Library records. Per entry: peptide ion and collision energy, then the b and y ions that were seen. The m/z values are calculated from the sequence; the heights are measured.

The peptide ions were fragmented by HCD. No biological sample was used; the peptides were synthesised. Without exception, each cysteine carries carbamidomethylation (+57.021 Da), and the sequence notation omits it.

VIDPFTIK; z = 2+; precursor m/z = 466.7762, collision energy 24
147.1128 7.9% y1
213.1598 32.0% b2
260.1969 5.3% y2
328.1867 15.3% b3
605.3657 51.8% y5
720.3926 100.0% y6
833.4767 21.8% y7

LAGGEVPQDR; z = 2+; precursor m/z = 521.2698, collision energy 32
175.1190 10.3% y1
185.1284 29.6% b2
242.1499 4.3% b3
290.1459 1.3% y2
299.1714 1.9% b4
307.6665 1.0% y5²⁺
418.2045 1.3% y3
428.2140 4.5% b5
429.2092 0.9% y8²⁺
464.7278 0.9% y9²⁺
515.2573 79.9% y4
527.2824 2.6% b6
614.3256 25.2% y5
743.3682 7.5% y6
800.3897 11.5% y7
857.4112 100.0% y8
867.4207 0.3% b9
928.4483 31.2% y9

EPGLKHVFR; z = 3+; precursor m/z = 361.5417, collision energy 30
175.1190 30.8% y1
211.1315 3.6% y3²⁺
227.1026 0.2% b2
279.6610 54.8% y4²⁺
322.1874 80.8% y2
343.7085 26.0% y5²⁺
400.2505 7.4% y6²⁺
421.2558 96.5% y3
428.7612 59.4% y7²⁺
454.7531 0.4% b8²⁺
477.2876 8.4% y8²⁺
525.3031 0.4% b5
558.3147 100.0% y4
686.4097 21.0% y5
799.4937 0.8% y6
856.5152 2.4% y7

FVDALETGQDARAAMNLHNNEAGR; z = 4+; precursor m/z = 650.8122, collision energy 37
175.1190 24.9% y1
232.1404 5.4% y2
247.1441 51.0% b2
303.1775 25.1% y3
362.1711 57.0% b3
399.1861 47.1% y7²⁺
432.2201 11.3% y4
433.2071 16.5% y12³⁺
433.2082 16.5% b4
455.7281 9.0% y8²⁺
485.2408 4.1% y13³⁺
508.9198 10.5% y14³⁺
512.7496 4.6% y9²⁺
546.2631 31.0% y5
547.2621 8.7% y15³⁺
578.2698 4.1% y10²⁺
608.9554 8.2% y17³⁺
642.6380 23.5% y18³⁺
649.3069 3.6% y12²⁺
660.3060 83.0% y6
685.6522 12.8% y19³⁺
685.6619 12.8% b19³⁺
723.3469 17.9% y20³⁺
723.3546 17.9% b14²⁺
723.6763 14.5% b20³⁺
727.3575 5.9% y13²⁺
762.8760 70.2% y14²⁺
797.3649 51.4% y7
820.3895 11.7% y15²⁺
884.4188 11.8% y16²⁺
910.4490 9.9% y8
912.9296 51.5% y17²⁺
963.4534 100.0% y18²⁺
1024.4918 9.7% y9
1027.9747 71.9% y19²⁺
1027.9893 71.9% b19²⁺
1084.5167 15.9% y20²⁺
1085.0107 17.9% b20²⁺
1155.5323 5.7% y10
1297.6066 6.7% y12

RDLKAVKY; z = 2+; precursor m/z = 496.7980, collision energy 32
182.0812 21.8% y1
272.1353 6.6% b2
292.6794 6.7% b5²⁺
310.1761 37.9% y2
342.2136 10.7% b6²⁺
385.2194 2.4% b3
406.2610 71.9% b7²⁺
409.2445 3.3% y3
480.2816 2.1% y4
513.3143 19.3% b4
584.3515 41.8% b5
683.4199 100.0% b6
811.5148 5.2% b7

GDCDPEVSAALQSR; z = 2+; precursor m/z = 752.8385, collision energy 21
173.0557 2.1% b2
175.1190 2.3% y1
262.1510 13.9% y2
333.0863 15.2% b3
390.2096 17.4% y3
448.1133 54.8% b4
503.2936 17.6% y4
529.2855 36.4% y10²⁺
545.1660 4.8% b5
574.3307 19.5% y5
586.7990 6.6% y11²⁺
645.3679 20.8% y6
666.8143 22.6% y12²⁺
674.2086 11.6% b6
732.3999 85.9% y7
773.2770 59.6% b7
831.4683 18.8% y8
860.3091 10.8% b8
931.3462 9.1% b9
960.5109 7.9% y9
1002.3833 13.5% b10
1057.5636 100.0% y10
1115.4674 8.9% b11
1172.5906 16.4% y11
1243.5260 4.6% b12